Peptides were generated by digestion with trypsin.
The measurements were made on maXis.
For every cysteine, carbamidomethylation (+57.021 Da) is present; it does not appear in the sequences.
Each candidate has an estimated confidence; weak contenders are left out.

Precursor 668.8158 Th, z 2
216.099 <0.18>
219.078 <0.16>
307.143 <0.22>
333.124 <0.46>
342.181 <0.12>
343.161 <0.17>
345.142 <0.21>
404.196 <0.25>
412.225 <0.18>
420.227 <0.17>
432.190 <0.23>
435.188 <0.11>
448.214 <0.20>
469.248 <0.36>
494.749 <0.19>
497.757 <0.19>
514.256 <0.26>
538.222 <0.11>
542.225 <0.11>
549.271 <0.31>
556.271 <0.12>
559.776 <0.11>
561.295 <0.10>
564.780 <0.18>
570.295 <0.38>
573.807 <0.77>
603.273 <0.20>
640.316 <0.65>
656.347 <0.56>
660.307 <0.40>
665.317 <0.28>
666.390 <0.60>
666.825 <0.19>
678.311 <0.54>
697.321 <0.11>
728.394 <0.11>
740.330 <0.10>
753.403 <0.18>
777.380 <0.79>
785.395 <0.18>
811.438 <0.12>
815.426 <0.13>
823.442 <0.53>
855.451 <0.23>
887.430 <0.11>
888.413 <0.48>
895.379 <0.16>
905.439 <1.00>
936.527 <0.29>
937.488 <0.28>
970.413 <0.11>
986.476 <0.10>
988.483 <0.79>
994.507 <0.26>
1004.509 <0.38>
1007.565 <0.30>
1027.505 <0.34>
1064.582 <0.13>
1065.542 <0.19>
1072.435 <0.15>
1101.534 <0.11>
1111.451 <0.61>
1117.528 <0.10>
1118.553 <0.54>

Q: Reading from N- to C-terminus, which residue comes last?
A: Lysine [K].

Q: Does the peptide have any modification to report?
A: No, none to report.

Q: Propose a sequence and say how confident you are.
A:
1. SMNVQVEELCK [confident]

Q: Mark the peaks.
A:
b2 219.078
y2 307.143
b3 333.124
a4 404.196
y3 420.227
b4 432.190
y4 549.271
y9^2 559.776
precursor-NH3^2 660.307
y5 678.311
y6 777.380
y7-H2O 887.430
y7-NH3 888.413
y7 905.439
y8 1004.509
y9-NH3 1101.534
y9 1118.553

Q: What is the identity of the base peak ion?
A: The ion y7 gives the peak at m/z 905.439; it corresponds to the last 7 residues (QVEELCK), charge 1+.

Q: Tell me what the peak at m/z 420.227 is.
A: m/z 420.227 corresponds to y3, i.e. the last 3 residues (LCK), charge 1+.

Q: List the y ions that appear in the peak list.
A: y2, y3, y4, y5, y6, y7, y8 and y9.